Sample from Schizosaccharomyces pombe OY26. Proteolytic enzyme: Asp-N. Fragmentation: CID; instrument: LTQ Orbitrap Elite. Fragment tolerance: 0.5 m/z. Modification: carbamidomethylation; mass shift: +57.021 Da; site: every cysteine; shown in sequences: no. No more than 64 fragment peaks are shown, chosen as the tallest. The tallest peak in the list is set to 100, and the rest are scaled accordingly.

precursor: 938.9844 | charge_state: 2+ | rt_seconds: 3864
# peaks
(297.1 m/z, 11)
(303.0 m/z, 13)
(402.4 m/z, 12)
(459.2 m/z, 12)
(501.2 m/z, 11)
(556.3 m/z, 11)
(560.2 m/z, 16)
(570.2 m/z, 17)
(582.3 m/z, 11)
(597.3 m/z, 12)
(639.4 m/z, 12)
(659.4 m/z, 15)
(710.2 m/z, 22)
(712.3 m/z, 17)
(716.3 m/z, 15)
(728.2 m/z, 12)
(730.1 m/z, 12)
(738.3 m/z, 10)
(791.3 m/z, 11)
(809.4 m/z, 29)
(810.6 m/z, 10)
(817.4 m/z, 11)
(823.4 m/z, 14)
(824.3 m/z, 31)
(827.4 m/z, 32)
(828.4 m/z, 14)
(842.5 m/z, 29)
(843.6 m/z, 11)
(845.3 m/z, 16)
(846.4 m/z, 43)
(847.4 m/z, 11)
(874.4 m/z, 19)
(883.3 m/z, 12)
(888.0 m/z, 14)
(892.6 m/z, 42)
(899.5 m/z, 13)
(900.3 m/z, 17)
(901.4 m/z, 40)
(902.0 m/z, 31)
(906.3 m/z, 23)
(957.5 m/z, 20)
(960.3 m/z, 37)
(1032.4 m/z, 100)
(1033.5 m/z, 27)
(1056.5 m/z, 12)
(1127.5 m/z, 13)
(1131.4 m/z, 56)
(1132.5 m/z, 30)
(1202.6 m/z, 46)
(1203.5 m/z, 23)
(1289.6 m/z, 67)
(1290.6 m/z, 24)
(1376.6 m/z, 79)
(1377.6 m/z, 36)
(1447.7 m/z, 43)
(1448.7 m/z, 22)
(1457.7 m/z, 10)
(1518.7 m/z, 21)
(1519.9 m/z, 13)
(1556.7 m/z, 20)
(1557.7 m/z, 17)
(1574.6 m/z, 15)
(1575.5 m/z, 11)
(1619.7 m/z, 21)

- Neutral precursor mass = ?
  Applying (m/z − 1.00728) × 2 yields 1875.954 Da.

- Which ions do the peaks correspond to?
  - 303.0: y3
- 560.2: y6
- 846.4: y9
- 459.2: y10++
- 1032.4: y11
- 1131.4: y12
- 1202.6: y13
- 1289.6: y14
- 1376.6: y15
- 1447.7: y16
- 1518.7: y17
- 1619.7: y18
- 874.4: y19++
- 501.2: b5
- 845.3: b9
- 960.3: b10
- 659.4: b14++
- 738.3: b16++
- 1574.6: b17
- 901.4: b19++
- 570.2: b6-H2O
- 728.2: b8-H2O
- 827.4: b9-H2O
- 1457.7: b16-H2O
- 1556.7: b17-H2O
- 817.4: a9
- 828.4: b9-H2O 13C
- 847.4: y9 13C
- 1033.5: y11 13C
- 1132.5: y12 13C
- 1203.5: y13 13C
- 1290.6: y14 13C
- 1377.6: y15 13C
- 1448.7: y16 13C
- 1575.5: b17 13C

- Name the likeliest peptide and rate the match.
  (ac)-SKTAASSAVDASQAGTVKVG
Confidence: firm